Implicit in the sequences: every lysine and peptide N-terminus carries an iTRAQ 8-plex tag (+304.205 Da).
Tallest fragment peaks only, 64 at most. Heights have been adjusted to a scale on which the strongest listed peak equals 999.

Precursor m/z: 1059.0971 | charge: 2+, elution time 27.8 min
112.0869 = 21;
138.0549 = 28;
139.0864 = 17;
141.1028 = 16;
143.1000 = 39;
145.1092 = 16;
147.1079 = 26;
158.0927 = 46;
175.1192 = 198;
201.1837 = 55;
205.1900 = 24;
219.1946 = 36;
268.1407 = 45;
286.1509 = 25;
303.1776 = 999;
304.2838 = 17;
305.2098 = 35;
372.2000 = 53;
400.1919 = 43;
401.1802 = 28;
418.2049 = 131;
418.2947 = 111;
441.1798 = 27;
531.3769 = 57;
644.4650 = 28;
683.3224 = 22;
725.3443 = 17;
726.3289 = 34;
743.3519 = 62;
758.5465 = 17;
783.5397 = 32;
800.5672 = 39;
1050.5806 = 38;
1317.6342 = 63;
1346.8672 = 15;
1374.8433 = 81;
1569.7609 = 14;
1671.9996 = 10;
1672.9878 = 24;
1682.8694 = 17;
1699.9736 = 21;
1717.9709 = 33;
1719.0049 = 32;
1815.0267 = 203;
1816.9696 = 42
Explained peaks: 175.12 -> y1; 303.18 -> y3; 418.20 -> y4; 743.35 -> y7; 1317.63 -> y12; 418.29 -> b1; 531.38 -> b2; 644.47 -> b3; 800.57 -> b4; 1374.84 -> b9; 1815.03 -> b13; 158.09 -> y1-NH3; 286.15 -> y3-NH3; 400.19 -> y4-H2O; 401.18 -> y4-NH3; 726.33 -> y7-NH3; 1682.87 -> y15-NH3; 783.54 -> b4-NH3; 1050.58 -> precursor-NH3²⁺; 441.18 -> PPMN[Deamidated] internal; 112.09 -> Imm-R-NH3
Proposed sequence: ILIRPIYSNPPMN[Deamidated]GAR, 0.99
Molecular formula: C88[13C]7H157N26[15N]O25S; Monoisotopic mass: 2116.1770 Da; Intensity explained: 78%; Bonds covered: 8 of 15; Protein match: Aspartate aminotransferase (A0A3Q1GDW7); Location: 308-323; Stretches of unproven order: P5-N9, P10-M12, G14-A15

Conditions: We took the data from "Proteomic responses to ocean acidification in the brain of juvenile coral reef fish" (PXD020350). organism=Acanthochromis polyacanthus. Sample details: material: whole brain; time: juvenile, 5 weeks old; extract: protein, tryptic peptides, SCX fractionated; mixed channels: control and elevated CO2 (short-term, long-term, inter-generational) for sensitive and tolerant parental phenotypes. Protease used: trypsin. Source instrument: Q Exactive HF.